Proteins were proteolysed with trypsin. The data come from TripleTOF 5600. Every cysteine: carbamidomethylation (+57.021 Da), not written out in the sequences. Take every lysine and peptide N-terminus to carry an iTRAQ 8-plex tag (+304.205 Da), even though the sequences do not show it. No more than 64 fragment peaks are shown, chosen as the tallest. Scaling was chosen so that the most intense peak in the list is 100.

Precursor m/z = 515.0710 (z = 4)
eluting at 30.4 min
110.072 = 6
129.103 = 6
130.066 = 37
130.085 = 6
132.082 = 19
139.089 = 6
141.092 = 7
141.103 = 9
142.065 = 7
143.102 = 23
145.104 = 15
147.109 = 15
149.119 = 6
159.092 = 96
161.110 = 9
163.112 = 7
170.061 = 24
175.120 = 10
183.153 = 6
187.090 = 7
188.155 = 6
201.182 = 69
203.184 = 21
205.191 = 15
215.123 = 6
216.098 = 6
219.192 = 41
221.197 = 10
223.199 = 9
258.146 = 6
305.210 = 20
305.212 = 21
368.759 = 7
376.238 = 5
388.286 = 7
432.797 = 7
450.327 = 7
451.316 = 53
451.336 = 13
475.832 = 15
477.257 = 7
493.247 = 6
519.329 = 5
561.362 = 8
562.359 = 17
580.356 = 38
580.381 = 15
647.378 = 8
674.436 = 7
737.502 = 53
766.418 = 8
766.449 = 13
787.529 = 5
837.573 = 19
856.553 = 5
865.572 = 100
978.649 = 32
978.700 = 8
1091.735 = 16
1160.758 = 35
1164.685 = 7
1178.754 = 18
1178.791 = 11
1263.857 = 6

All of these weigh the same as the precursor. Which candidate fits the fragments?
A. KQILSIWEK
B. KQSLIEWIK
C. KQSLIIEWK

A
Matched fragment ions of the b and y series: 8 for A, 4 for B and 5 for C.

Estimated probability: 0.99
Identified fragments: 159.09 (imm. W), 305.21 (cleaved tag), 451.32 (y1), 562.36 (y2-18), 580.36 (y2), 737.50 (b1), 766.45 (y3), 837.57 (a2), 865.57 (b2), 978.65 (b3), 1091.74 (b4), 1160.76 (b5-18), 1178.75 (b5)